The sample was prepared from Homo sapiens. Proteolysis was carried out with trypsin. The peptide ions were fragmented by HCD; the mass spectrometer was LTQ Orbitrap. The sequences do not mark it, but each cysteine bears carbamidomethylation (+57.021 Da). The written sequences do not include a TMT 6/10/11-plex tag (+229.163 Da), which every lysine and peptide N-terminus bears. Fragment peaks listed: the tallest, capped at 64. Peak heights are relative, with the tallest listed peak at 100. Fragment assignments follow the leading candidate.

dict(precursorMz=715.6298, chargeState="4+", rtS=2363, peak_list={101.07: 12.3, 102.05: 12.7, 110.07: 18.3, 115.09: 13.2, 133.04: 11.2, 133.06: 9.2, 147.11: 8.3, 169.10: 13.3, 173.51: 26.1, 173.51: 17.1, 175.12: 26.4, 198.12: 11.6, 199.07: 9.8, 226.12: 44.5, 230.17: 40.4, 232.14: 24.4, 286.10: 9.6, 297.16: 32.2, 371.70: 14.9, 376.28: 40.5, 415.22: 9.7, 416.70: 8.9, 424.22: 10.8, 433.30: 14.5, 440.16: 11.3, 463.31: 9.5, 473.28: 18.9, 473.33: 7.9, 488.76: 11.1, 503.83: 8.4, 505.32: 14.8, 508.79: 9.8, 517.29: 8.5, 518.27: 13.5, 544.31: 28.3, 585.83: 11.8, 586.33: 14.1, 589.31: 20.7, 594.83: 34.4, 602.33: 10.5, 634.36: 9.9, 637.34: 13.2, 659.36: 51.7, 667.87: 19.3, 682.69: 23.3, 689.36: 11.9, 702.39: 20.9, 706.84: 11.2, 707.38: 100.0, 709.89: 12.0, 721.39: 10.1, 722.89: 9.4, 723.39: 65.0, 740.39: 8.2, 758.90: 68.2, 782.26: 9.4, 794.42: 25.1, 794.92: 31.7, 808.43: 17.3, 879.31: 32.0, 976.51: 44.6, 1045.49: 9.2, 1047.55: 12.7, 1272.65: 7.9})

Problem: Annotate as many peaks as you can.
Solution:
376.28 y1
505.32 y2
634.36 y3
721.39 y4
808.43 y5
976.51 y7
488.76 y7^2+
1047.55 y8
1272.65 y10
473.28 b5^2+
508.79 b6^2+
544.31 b7^2+
594.83 b8^2+
659.36 b9^2+
723.39 b10^2+
758.90 b11^2+
794.42 b12^2+
585.83 b8-H2O^2+
297.16 int(APQ)
101.07 imm(Q)
102.05 imm(E)
230.17 cleaved tag
586.33 b8-H2O^2+ isotope

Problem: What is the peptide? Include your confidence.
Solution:
1. KGEGDAATEQAAPQAPASSEEK - 99%

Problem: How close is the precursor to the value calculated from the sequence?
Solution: The error is +1.2 ppm, given a calculated m/z of 715.6289.